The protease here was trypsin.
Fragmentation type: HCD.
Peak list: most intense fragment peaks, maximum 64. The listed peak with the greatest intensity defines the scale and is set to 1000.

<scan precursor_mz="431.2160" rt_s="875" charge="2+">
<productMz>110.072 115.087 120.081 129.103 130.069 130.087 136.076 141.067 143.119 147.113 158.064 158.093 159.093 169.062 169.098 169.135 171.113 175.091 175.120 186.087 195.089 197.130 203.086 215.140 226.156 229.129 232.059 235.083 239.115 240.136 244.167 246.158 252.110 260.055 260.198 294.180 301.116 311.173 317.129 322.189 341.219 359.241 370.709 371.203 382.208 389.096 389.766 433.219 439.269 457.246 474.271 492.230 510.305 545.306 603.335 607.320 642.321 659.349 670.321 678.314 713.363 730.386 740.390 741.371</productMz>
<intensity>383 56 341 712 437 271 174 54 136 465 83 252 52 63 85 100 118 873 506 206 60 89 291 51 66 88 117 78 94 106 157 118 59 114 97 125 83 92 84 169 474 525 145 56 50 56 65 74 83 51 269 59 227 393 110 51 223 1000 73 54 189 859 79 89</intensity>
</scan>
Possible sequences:
#1 MANADIAR [tentative, 50%]
#2 MANADLAR [tentative, 50%]
Observed mass: 860.417 Da
Fragment assignments for the first candidate: 175.12 is y_1 | 246.16 is y_2 | 359.24 is y_3 | 474.27 is y_4 | 545.31 is y_5 | 659.35 is y_6 | 730.39 is y_7 | 203.09 is b_2 | 317.13 is b_3 | 158.09 is y_1-NH3 | 229.13 is y_2-NH3 | 457.25 is y_4-NH3 | 642.32 is y_6-NH3 | 713.36 is y_7-NH3 | 175.09 is a_2 | 186.09 is int AN | 301.12 is int NAD